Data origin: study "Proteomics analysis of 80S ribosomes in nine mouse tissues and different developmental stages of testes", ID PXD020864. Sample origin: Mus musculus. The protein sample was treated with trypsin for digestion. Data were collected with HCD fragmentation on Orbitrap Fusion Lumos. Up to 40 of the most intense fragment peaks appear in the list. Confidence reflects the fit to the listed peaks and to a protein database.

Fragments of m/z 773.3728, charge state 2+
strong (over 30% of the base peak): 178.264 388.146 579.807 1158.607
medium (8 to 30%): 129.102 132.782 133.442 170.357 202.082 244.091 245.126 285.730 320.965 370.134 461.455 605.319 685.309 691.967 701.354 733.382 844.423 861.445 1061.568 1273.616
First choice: SGGADPSLQQGEGSKK
Confidence in the match: strong
PTMs: none
Mass error: -7.8 ppm
Share of listed intensity explained: 78%
Bond coverage: 8 of 15
Observed mass: 1544.731 Da
Order not fixed by the main ion series: S1-G2, S7-L8, G11-K16
Assignments: 605.319 (y6+), 733.382 (y7+), 861.445 (y8+), 1061.568 (y10+), 1158.607 (y11+), 579.807 (y11++), 1273.616 (y12+), 701.354 (y14++), 202.082 (b3+), 388.146 (b5+), 685.309 (b8+), 129.102 (y1-H2O+), 844.423 (y8-NH3+), 370.134 (b5-H2O+), 244.091 (int GAD)